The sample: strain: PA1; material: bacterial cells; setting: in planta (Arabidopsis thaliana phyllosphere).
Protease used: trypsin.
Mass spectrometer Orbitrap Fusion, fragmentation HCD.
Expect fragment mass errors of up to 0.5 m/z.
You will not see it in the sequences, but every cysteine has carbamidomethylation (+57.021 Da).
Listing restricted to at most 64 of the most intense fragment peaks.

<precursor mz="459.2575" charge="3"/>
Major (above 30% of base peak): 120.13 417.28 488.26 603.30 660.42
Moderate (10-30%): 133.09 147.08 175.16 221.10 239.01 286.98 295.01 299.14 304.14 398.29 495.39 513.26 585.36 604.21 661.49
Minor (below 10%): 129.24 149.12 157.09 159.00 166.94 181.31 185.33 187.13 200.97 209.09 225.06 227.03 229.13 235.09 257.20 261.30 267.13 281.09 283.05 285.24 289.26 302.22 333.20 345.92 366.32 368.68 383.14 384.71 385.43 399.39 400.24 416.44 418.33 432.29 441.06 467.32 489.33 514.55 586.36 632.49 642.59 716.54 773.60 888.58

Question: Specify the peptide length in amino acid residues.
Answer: 12 residues in total.

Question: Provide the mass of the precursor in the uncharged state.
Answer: Mass (neutral) 1374.751 Da, computed as (m/z − 1.00728) × 3.

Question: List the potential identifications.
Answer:
- KGVLDFLDALER	99%

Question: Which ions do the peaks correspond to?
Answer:
- y5, 603.30
- b6, 660.42
- y4, 488.26
- y3, 417.28
- immonium F, 120.13
- b5, 513.26
- y5 isotope, 604.21
- y1, 175.16
- b6 isotope, 661.49
- y2, 304.14
- b4, 398.29
- b5-18, 495.39
- y5-18, 585.36
- b3, 285.24
- b8, 888.58
- b7, 773.60
- y6, 716.54
- y4 isotope, 489.33
- y3 isotope, 418.33
- y5^2, 302.22
- y7^2, 432.29
- y3^2, 209.09
- y1-18, 157.09

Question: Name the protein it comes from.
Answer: Glycosyltransferase family 4 protein (KEC54_15120, A0AAX3WA25), residues 219 to 230 (shared; other genes: 2).